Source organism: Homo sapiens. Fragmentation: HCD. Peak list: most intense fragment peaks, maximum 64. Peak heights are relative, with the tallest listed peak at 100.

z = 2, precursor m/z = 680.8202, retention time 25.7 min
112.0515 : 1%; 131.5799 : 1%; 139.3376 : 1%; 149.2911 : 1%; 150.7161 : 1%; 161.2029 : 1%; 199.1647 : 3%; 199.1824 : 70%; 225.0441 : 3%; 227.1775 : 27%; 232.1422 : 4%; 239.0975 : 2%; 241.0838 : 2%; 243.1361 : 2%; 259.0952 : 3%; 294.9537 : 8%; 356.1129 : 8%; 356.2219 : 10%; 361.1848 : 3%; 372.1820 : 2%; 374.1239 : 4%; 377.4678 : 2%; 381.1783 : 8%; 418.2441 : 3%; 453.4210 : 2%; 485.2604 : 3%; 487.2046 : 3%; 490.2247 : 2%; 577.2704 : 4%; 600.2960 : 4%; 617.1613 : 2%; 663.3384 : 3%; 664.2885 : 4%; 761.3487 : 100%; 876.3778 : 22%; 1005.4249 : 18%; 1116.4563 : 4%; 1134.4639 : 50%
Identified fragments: 232.1422 is y2, 361.1848 is y3, 490.2247 is y4, 577.2704 is y5, 664.2885 is y6, 761.3487 is y7, 381.1783 is y7 2+, 876.3778 is y8, 1005.4249 is y9, 1134.4639 is y10, 227.1775 is b2, 356.2219 is b3, 485.2604 is b4, 600.2960 is b5, 1116.4563 is y10-H2O, 199.1824 is a2, 241.0838 is internal EE-H2O, 243.1361 is internal IE, 259.0952 is internal EE, 356.1129 is internal EED-H2O, 372.1820 is internal IEE, 374.1239 is internal EED, 487.2046 is internal IEED
Peptide candidates:
* LIEEDPSSEEGR - 0.99
Chemical formula: C55H89N15O25 | Precursor error: +7.7 ppm | Share of listed intensity explained: 91% | Cleavages seen: 9 of 11 | From protein: Retroviral-like aspartic protease 1 (ASPRV1, Q53RT3) | Position in protein: 327-338 | Residues whose order the peaks leave open: G11-R12